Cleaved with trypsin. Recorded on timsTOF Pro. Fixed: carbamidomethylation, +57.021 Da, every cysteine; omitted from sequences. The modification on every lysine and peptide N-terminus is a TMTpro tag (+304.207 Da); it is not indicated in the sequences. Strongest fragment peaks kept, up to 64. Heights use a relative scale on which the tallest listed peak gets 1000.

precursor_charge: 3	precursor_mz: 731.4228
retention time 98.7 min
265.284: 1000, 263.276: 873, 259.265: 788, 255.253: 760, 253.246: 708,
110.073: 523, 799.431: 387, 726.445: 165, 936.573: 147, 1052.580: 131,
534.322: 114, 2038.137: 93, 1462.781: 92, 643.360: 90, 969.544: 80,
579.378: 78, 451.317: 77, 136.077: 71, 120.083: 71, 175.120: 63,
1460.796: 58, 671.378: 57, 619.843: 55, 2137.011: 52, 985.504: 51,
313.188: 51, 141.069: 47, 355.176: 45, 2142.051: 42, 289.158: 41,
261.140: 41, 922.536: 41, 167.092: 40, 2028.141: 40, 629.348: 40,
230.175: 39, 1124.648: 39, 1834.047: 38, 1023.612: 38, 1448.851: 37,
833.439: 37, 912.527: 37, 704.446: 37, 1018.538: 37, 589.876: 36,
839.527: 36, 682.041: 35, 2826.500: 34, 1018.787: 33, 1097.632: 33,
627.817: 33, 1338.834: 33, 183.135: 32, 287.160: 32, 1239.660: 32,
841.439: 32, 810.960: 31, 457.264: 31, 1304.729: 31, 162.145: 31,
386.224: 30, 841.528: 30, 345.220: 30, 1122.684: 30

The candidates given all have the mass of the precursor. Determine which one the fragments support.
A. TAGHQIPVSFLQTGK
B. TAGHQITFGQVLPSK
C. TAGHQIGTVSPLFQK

C, peptide TAGHQIGTVSPLFQK. Match counts for b and y ions: 5 for A, 5 for B and 12 for C.

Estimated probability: 99%
Marked peaks: 110.073 -> immonium H; 120.083 -> immonium F; 451.317 -> y1; 534.322 -> b3; 579.378 -> y2; 619.843 -> b10-H2O^2; 671.378 -> b4; 726.445 -> y3; 799.431 -> b5; 839.527 -> y4; 912.527 -> b6; 936.573 -> y5; 969.544 -> b7; 1023.612 -> y6; 1052.580 -> b8-H2O; 1122.684 -> y7; 1239.660 -> b10-NH3